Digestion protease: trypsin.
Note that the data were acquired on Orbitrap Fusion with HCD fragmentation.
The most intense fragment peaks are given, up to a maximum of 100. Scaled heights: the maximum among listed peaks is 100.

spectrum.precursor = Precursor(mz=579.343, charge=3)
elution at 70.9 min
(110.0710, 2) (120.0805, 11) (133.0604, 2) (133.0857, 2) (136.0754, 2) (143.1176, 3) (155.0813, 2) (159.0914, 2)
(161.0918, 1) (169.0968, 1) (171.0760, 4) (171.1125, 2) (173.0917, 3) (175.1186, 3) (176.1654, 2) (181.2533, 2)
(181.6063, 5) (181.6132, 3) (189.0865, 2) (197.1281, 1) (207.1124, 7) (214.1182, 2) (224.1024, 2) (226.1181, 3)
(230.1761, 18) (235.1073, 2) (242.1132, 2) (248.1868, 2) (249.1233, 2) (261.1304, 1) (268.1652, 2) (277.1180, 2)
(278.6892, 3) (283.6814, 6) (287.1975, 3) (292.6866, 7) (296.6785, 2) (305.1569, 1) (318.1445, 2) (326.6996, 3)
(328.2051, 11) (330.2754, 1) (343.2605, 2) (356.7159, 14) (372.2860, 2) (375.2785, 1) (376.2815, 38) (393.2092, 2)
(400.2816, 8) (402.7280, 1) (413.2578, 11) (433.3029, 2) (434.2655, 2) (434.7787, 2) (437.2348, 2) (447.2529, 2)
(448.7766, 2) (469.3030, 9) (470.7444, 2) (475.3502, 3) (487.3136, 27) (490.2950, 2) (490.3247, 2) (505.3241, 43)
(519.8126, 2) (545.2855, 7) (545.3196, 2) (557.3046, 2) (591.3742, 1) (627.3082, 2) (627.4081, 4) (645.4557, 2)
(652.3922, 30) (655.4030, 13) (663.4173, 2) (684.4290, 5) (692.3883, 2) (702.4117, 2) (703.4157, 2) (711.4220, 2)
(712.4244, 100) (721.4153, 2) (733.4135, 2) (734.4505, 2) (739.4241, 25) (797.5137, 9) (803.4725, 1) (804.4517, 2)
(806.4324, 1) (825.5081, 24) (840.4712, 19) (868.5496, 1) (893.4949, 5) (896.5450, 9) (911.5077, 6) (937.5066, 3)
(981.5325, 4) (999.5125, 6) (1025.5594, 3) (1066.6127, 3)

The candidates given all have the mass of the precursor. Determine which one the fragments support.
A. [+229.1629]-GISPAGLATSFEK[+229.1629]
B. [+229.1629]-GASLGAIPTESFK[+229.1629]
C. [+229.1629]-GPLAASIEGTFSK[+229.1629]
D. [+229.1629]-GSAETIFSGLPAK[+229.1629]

Answer: A
Matched b and y fragment ions: 13 for A, 5 for B, 2 for C and 1 for D.

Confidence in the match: 99%
Identified fragments: [(376.2815, "y1"), (505.3241, "y2"), (652.3922, "y3"), (326.6996, "y3^2"), (739.4241, "y4"), (840.4712, "y5"), (911.5077, "y6"), (287.1975, "b1"), (400.2816, "b2"), (487.3136, "b3"), (655.4030, "b5"), (712.4244, "b6"), (825.5081, "b7"), (896.5450, "b8"), (721.4153, "y4-H2O"), (893.4949, "y6-H2O"), (447.2529, "y6-H2O^2"), (469.3030, "b3-H2O"), (1066.6127, "b10-H2O"), (372.2860, "a2"), (627.4081, "a5"), (684.4290, "a6"), (797.5137, "a7"), (868.5496, "a8"), (143.1176, "internal GL-CO"), (155.0813, "internal AT-H2O"), (161.0918, "internal TS-CO"), (169.0968, "internal PA"), (171.0760, "internal TS-H2O"), (171.1125, "internal GL"), (173.0917, "internal AT"), (189.0865, "internal TS"), (207.1124, "internal SF-CO"), (226.1181, "internal PAG"), (235.1073, "internal SF"), (249.1233, "internal FE-CO"), (277.1180, "internal FE"), (120.0805, "immonium F")]